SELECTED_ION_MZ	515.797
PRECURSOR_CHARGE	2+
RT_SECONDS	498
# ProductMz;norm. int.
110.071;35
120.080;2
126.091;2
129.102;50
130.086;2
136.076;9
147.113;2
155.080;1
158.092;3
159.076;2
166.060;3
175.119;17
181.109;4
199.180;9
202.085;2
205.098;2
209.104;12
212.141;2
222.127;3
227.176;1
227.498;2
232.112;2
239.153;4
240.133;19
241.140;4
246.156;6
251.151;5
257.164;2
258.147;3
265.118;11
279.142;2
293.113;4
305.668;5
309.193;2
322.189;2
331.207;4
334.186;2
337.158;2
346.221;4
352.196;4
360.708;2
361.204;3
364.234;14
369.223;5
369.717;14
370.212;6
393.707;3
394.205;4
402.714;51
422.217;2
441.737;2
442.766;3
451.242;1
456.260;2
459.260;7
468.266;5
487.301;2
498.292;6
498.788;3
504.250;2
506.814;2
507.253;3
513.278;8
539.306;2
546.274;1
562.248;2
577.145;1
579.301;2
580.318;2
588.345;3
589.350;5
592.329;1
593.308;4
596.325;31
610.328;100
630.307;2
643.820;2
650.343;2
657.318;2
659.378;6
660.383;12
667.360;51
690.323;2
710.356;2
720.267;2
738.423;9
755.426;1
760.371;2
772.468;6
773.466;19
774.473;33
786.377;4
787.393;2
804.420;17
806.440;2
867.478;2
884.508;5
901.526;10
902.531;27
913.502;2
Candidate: LLHAGAHGVR - 99%
Mods: none
Calculated monoisotopic mass: 1029.5832 Da
Explained intensity: 35%
Bond coverage: 8 of 9
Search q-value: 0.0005
Protein match: Inositol-1-monophosphatase (IMPA2, E1BPR2)
Location: 249-258
Species: Bos taurus
Precursor neutral mass: 1029.579 Da
Residues whose order the peaks leave open: G8-V9
Peak labels: immonium H 110.07, y1-17 158.09, y1 175.12, a2 199.18, b2 227.18, y2-17 257.16, int(LHA) 322.19, y3 331.21, y7^2 334.19, b3-18 346.22, b3 364.23, y8-17^2 394.21, y8^2 402.71, y4-17 451.24, y9^2 459.26, y4 468.27, y5 539.31, y6-17 579.30, y6 596.33, y7-17 650.34, y7 667.36, y8-17 787.39, y8 804.42

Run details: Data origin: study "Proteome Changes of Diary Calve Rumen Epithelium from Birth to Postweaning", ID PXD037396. In terms of species, the sample is from Bos taurus. Sample conditions: strain: Holstein; material: rumen epithelium. Digest: trypsin. Instrument used: Q Exactive HF. Fragmentation used: HCD.